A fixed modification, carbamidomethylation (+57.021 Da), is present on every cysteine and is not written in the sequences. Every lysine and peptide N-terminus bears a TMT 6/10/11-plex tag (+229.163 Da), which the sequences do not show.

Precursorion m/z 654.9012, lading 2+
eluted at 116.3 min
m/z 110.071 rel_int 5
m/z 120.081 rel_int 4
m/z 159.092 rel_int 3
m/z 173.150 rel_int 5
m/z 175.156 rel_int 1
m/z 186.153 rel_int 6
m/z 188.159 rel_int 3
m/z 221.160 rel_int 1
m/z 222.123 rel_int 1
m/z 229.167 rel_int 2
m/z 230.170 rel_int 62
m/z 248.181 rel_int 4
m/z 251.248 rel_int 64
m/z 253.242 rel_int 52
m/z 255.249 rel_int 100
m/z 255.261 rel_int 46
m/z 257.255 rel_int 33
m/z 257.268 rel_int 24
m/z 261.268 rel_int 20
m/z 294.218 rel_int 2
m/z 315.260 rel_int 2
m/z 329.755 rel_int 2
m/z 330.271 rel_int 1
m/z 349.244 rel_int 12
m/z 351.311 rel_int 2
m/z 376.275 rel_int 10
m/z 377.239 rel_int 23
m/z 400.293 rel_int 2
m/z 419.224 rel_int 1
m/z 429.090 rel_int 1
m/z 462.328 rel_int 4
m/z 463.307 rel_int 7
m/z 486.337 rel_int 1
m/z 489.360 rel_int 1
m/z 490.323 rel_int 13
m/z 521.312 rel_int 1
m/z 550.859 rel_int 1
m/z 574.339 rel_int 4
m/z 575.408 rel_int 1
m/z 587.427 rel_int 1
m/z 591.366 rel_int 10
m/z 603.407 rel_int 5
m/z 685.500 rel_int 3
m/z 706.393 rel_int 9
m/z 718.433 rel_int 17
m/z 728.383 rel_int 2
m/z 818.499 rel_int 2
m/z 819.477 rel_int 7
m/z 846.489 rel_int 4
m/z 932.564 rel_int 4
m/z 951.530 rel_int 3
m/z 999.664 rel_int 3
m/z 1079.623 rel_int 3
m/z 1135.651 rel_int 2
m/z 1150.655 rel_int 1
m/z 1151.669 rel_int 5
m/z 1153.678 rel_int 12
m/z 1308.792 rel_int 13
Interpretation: FLLDQSK
Confidence in the match: confident, 99%
PTMs: only the fixed ones; Molecular formula: C55[13C]8H103N11[15N]2O16; Monoisotopic mass: 1307.7855 Da; Precursor mass error: +1.8 ppm; Intensity explained: 33%; Cleavages seen: 6 of 6; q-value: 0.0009; Protein: Heat shock protein 75 kDa, mitochondrial (A0A3Q2FGD8); Position in protein: 387-393; Residues whose order the peaks leave open: none
Fragment ions:
Imm-F: 120.081
tag ion: 230.170
a1: 349.244
y1: 376.275
b1: 377.239
a2: 462.328
y2: 463.307
b2: 490.323
y3-NH3: 574.339
a3: 575.408
y3: 591.366
b3: 603.407
y4: 706.393
b4: 718.433
a5: 818.499
y5: 819.477
b5: 846.489
y6: 932.564
precursor: 1308.792

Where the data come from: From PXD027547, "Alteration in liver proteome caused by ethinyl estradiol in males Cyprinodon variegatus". Biological source: Cyprinodon variegatus. Proteolysis was carried out with trypsin. The instrument was LTQ Orbitrap Elite.